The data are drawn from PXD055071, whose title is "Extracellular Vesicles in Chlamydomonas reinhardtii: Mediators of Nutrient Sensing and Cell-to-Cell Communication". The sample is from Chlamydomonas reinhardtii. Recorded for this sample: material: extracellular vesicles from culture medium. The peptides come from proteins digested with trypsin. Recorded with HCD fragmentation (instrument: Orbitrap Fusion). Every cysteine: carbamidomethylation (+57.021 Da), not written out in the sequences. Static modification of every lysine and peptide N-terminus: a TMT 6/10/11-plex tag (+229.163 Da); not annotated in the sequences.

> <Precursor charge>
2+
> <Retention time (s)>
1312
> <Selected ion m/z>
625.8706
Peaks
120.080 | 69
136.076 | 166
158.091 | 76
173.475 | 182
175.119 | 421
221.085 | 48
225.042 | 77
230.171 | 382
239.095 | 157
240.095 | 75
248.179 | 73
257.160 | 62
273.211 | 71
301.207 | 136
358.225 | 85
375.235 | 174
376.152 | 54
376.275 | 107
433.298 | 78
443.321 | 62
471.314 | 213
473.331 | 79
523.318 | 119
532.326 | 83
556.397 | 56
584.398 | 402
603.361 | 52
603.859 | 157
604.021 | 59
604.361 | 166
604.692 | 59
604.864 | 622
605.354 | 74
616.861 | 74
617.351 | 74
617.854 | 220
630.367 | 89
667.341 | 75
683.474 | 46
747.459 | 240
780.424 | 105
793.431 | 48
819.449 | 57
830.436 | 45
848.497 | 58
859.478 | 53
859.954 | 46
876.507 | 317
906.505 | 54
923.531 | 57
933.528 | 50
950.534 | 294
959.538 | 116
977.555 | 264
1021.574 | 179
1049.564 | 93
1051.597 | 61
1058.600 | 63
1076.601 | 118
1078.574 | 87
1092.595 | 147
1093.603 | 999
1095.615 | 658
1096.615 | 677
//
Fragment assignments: 175.12 y1 | 584.40 b4 | 230.17 intact tag | 876.51 b6 | 950.53 y8 | 977.56 b7 | 747.46 b5 | 471.31 b3 | 375.24 y3 | 136.08 imm(Y) | 301.21 b1 | 959.54 b7-18 | 780.42 y6 | 358.23 b2 | 158.09 y1-17 | 667.34 y5 | 616.86 precursor-18(2+) | 617.35 precursor-17(2+) | 273.21 a1 | 1058.60 b8-18 | 443.32 a3 | 257.16 y2-17
Call: AGLIYETVR [0.99]
PTMs: only the fixed ones
Molecular formula: C54[13C]4H96N13[15N]O16
Error: +2.7 ppm
Share of listed intensity explained: 38%
Bond coverage: 8 of 8
Species: Chlamydomonas reinhardtii
Neutral mass: 1249.727 Da
Residues the ladder does not order: none